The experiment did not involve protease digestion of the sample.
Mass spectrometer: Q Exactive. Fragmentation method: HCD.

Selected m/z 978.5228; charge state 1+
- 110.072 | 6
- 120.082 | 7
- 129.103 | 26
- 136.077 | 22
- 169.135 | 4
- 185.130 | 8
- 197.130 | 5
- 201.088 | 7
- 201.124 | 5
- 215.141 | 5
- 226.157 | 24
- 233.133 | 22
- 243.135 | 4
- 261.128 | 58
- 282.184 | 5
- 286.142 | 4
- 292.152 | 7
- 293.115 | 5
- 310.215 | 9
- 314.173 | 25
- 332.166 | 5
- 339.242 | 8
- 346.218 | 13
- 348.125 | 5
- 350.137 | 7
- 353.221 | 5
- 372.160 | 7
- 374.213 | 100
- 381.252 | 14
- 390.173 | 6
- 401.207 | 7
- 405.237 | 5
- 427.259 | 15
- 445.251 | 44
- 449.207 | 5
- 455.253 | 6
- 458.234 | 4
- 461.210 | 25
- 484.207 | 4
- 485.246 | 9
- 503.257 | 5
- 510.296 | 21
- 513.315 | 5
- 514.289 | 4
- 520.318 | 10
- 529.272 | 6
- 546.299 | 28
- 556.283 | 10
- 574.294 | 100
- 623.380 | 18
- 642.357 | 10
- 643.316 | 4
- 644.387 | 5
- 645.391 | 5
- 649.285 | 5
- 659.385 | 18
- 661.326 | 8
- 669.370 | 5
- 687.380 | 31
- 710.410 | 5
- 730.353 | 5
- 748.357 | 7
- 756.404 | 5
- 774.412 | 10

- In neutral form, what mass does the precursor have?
  Using (m/z − 1.00728) × 1, the mass is 977.516 Da.

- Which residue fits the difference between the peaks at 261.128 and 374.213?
  Gap of 113.085 observed, consistent with residue mass 113.084 for leucine or isoleucine (L/I).

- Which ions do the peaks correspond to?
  [(292.15, "y3"), (405.24, "y4"), (261.13, "b2"), (374.21, "b3"), (445.25, "b4"), (574.29, "b5"), (687.38, "b6"), (774.41, "b7"), (197.13, "b2-64"), (310.22, "b3-64"), (381.25, "b4-64"), (510.30, "b5-64"), (556.28, "b5-18"), (623.38, "b6-64"), (669.37, "b6-18"), (710.41, "b7-64"), (756.40, "b7-18"), (233.13, "a2"), (346.22, "a3"), (546.30, "a5"), (659.39, "a6"), (185.13, "int LA"), (201.09, "int AE"), (201.12, "int IS"), (215.14, "int EI-28"), (243.14, "int EI"), (314.17, "int LAE"), (401.21, "int AEIS"), (427.26, "int LLAE")]

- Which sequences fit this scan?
  M[Oxidation]LLAEISSV
Confidence in the match: 0.99
Close rivals: n/a

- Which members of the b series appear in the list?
  b2, b3, b4, b5, b6 and b7.